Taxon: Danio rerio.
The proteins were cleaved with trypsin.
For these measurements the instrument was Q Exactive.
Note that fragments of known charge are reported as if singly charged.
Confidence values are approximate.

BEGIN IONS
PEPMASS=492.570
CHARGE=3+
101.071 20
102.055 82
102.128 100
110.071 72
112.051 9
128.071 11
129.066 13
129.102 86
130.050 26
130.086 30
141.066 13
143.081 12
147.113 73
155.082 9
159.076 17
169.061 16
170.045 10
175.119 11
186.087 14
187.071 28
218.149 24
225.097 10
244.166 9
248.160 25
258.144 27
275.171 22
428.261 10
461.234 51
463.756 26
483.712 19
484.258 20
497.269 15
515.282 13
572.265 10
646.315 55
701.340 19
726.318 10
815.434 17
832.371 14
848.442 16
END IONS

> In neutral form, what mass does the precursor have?
In daltons, 1474.688, from (m/z − 1.00728) × 3.

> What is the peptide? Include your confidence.
KVEGTEGEGQGEQK, 99%

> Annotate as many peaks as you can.
101.071 imm. Q, 102.055 imm. E, 129.102 y1-H2O, 130.086 y1-NH3, 147.113 y1, 258.144 b5++, 275.171 y2, 461.234 y4, 497.269 b5-H2O, 515.282 b5, 572.265 y5-NH3, 646.315 y6, 701.340 b7, 832.371 y8

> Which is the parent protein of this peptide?
Synaptotagmin Vb (syt5b, F1QCC9), residues 136 to 149.

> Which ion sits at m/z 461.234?
Assignment for m/z 461.234: y4, i.e. the last 4 residues (GEQK), charge 1+.

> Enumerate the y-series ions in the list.
y1, y2, y4, y6 and y8.